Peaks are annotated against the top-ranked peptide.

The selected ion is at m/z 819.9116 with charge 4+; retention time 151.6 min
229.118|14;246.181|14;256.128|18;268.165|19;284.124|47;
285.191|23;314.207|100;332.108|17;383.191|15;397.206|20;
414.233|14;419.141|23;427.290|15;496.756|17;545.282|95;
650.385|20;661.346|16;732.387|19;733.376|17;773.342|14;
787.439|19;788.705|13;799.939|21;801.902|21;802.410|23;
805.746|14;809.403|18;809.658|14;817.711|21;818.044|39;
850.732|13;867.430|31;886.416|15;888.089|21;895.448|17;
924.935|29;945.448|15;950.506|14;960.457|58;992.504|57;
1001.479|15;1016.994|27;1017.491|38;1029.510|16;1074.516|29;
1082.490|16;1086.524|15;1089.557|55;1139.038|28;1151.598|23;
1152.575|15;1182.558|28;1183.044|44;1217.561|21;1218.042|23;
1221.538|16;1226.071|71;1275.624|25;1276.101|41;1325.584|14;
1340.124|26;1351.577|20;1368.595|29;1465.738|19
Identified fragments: 229.118 internal EV, 246.181 y2, 285.191 internal IK(carb), 314.207 b3, 332.108 internal SED, 414.233 internal IK(carb)E, 419.141 internal SSED, 427.290 b4, 650.385 y5, 733.376 y12 2+, 787.439 y6, 788.705 y20 3+, 801.902 y13 2+, 802.410 y13 2+ M+1, 817.711 y21 3+, 818.044 y21 3+ M+1, 850.732 y22 3+, 867.430 y14 2+, 924.935 y15 2+, 950.506 y7, 960.457 y16 2+, 1016.994 y17 2+, 1017.491 y17 2+ M+1, 1074.516 y18 2+, 1139.038 y19 2+, 1151.598 y9, 1182.558 y20 2+, 1217.561 y21-NH3 2+, 1226.071 y21 2+, 1275.624 y22 2+, 1340.124 y23 2+, 1465.738 y12
Assignment: TLVIK(carb)EVSSEDIADMHSNLSNYHQYIVK (likely, 80%) or (carb)-TLVIKEVSSEDIADMHSNLSNYHQYIVK (unlikely, 20%)
The peaks do not settle the modification site.
Source protein: Phosphatidylinositol 5-phosphate 4-kinase type-2 gamma (PIP4K2C, Q8TBX8); Position in protein: 148-175

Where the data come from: The sample material stems from Homo sapiens. Experimental condition: strain: LoVo. Protein cleavage by trypsin. The fragments were produced by HCD.